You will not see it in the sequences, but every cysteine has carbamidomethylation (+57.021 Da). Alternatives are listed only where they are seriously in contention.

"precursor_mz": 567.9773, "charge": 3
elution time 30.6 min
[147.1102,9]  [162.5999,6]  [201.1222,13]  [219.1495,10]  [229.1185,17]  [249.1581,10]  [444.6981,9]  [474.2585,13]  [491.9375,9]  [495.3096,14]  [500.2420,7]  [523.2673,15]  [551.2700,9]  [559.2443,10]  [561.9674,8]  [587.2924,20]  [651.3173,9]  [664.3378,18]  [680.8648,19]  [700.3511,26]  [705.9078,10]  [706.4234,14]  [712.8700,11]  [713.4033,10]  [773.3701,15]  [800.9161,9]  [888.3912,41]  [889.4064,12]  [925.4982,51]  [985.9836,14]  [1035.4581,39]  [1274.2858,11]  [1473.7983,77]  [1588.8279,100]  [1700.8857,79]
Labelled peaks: {"1588.83": "y14", "1473.80": "y13", "925.50": "y8", "700.35": "y6", "680.86": "y12^2", "664.34": "b6", "229.12": "b2", "201.12": "a2", "474.26": "y4", "491.94": "y13^3", "147.11": "y1", "561.97": "prec-H2O^3"}
Plausible peptides:
1. LDLNAHIPKPEPETK 99%
Chemical formula: C76H124N20O24; Calculated monoisotopic mass: 1700.9097 Da; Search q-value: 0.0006
Apparently also in the isolation window: VFDWSHTSR (2+, m/z 567.77): y5 587.29, y6 773.37, y7 888.39, y8 1035.46

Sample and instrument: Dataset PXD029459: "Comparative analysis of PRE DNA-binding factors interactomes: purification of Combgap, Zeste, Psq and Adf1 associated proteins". Sample: Drosophila melanogaster. The sample: strain: S2 cells; material: nuclear extract; extract: immunoprecipitation eluate. For digestion, trypsin was used. The instrument used was Orbitrap Fusion Lumos.